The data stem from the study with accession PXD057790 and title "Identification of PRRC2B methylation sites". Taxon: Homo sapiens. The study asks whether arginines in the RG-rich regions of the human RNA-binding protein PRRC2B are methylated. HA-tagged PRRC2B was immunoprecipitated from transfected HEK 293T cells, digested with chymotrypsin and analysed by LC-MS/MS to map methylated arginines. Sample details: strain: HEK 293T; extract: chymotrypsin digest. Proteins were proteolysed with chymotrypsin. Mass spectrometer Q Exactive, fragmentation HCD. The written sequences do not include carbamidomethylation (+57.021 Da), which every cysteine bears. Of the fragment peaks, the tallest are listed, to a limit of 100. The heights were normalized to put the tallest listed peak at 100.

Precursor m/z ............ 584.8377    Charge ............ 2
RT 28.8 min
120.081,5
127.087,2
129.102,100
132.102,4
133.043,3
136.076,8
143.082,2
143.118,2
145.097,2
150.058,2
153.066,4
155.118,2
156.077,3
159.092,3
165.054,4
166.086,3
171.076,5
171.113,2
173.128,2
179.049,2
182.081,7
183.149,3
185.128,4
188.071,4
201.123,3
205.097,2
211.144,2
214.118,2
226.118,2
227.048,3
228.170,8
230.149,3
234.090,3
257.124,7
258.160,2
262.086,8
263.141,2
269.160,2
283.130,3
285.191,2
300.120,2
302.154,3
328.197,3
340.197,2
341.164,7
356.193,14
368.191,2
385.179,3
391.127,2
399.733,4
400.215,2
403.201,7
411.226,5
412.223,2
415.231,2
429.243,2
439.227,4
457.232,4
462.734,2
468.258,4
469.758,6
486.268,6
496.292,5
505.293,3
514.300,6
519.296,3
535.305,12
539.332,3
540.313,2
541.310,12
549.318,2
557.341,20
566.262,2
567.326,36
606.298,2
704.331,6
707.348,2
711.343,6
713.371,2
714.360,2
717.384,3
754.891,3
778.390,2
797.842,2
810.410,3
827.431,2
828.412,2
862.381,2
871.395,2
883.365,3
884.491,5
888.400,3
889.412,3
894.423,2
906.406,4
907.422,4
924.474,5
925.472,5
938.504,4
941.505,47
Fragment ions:
| m/z | ion |
|---|---|
| 132.10 | y1 |
| 211.14 | b2-NH3 |
| 228.17 | b2 |
| 285.19 | b3 |
| 469.76 | b9++ |
| 519.30 | b10++ |
| 535.31 | y10++ |
| 884.49 | y8 |
| 924.47 | y9-NH3 |
| 925.47 | y9-NH3 isotope |
| 938.50 | b9 |
| 941.51 | y9 |
Ranking: {"VKGPVREGDVL": 0.99}
PTMs: none | Chemical formula: C51H89N15O16 | Calculated mass: 1167.6612 Da | Mass error: -0.3 ppm | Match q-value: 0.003 | Protein match: Small ribosomal subunit protein eS28 (RPS28, P62857) | Position in protein: 46-56 | Taxon: Homo sapiens | Termini: one end was not made by the enzyme